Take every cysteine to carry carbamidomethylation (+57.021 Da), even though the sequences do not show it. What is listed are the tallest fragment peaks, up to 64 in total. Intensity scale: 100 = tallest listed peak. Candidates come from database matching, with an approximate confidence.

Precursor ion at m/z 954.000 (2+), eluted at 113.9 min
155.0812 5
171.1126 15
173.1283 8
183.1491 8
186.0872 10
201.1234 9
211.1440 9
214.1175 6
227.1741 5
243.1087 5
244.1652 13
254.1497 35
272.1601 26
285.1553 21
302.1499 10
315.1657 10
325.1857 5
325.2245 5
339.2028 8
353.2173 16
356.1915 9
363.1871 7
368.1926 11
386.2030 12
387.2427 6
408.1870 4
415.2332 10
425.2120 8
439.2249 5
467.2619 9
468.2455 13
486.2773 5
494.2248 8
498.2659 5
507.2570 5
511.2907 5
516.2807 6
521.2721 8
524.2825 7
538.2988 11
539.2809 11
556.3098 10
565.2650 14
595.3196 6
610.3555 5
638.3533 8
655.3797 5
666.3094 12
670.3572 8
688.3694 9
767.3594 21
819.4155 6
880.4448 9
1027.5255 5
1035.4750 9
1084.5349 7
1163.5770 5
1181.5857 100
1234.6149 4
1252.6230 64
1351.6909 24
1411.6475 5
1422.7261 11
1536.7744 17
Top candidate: GITVNAVAPGFITTAMTDK
Estimated confidence: confident
Mods: none; Elemental formula: C84H139N21O27S; Theoretical neutral mass: 1905.9870 Da; Share of listed intensity explained: 80%; Measured neutral mass: 1905.985 Da
Assigned peaks:
155.0812,int. PG
171.1126,b2
173.1283,int. TV-CO
186.0872,int. NA
201.1234,int. TV
214.1175,int. VN
244.1652,a3
254.1497,b3-H2O
272.1601,b3
285.1553,int. VNA
302.1499,int. PGF
315.1657,int. TVN
325.1857,int. VAPG
339.2028,int. AVAP
353.2173,b4-H2O
356.1915,int. NAVA
363.1871,y3
386.2030,int. TVNA
415.2332,int. PGFI
467.2619,b5-H2O
468.2455,b5-NH3
494.2248,y4
516.2807,int. PGFIT
538.2988,b6-H2O
539.2809,b6-NH3
556.3098,b6
565.2650,y5
638.3533,b7-NH3
655.3797,b7
666.3094,y6
767.3594,y7
880.4448,y8
1084.5349,y10
1163.5770,y11-H2O
1181.5857,y11
1234.6149,y12-H2O
1252.6230,y12
1351.6909,y13
1422.7261,y14
1536.7744,y15

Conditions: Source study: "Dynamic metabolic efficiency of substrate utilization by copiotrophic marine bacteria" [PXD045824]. The study covers Alteromonas macleodii and Ruegeria pomeroyi DSS-3. Recorded for this sample: strain: DSS-3; material: cells; medium: acetate. The proteins had been digested by trypsin. The mass spectrometer used for acquisition was Orbitrap Fusion.